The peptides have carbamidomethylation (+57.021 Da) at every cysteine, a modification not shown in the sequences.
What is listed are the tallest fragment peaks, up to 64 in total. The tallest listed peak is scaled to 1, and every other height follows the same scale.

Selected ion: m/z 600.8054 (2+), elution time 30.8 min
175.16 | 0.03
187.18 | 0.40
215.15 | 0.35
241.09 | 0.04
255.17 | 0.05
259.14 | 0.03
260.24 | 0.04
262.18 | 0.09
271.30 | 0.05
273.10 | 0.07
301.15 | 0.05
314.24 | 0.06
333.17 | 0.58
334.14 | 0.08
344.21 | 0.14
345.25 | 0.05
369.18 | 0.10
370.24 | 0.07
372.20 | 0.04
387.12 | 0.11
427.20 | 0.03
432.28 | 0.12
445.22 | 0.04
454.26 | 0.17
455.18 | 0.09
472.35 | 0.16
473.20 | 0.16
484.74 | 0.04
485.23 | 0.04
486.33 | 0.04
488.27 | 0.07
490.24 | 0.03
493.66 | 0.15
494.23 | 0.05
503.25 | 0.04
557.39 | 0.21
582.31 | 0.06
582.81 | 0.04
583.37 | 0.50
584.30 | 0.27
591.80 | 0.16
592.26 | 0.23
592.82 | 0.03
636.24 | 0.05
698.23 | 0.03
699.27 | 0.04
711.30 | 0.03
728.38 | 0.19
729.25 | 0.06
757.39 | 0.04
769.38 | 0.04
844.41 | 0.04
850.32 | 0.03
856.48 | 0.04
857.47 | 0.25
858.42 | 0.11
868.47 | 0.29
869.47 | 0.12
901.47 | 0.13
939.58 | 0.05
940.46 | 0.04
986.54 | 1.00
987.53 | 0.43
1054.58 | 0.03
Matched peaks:
- 262.18: y2 +DK
- 333.17: y3 +A
- 432.28: y4 +V
- 503.25: y5 +A
- 728.38: y7 +QP
- 857.47: y8 +E
- 986.54: y9 +E
- 493.66: y9^2
- 215.15: b2 +TI
- 344.21: b3 +E
- 473.20: b4 +E
- 698.23: b6 +QP
- 769.38: b7 +A
- 868.47: b8 +V
- 939.58: b9 +A
- 1054.58: b10 +D
- 486.33: y5-NH3
- 582.31: y6-H2O
- 711.30: y7-NH3
- 187.18: a2
- 445.22: a4
- 583.37: y6-NH3 or b5-H2O
- 591.80: p-H2O^2
- 729.25: y7 isotope
- 858.42: y8 isotope
- 869.47: b8 isotope
- 940.46: b9 isotope
- 987.53: y9 isotope
Matches: {"TIEEQPAVADK": 0.99}
Modifications: none
Formula: C51H85N13O20
Bonds covered: 8 of 10
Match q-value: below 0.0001
Protein's organism: Prymnesium parvum
Order not shown by the fragments: T1-I2, Q5-P6

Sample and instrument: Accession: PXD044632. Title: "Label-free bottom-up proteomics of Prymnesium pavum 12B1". The sample derives from Prymnesium parvum. Sample conditions: strain: 12B1; material: lyophilized cell pellet; extract: tryptic peptides (urea/SDS lysate). Digested with trypsin. Fragmentation by CID; spectra measured on Orbitrap Fusion. Fragment tolerance: 0.5 m/z.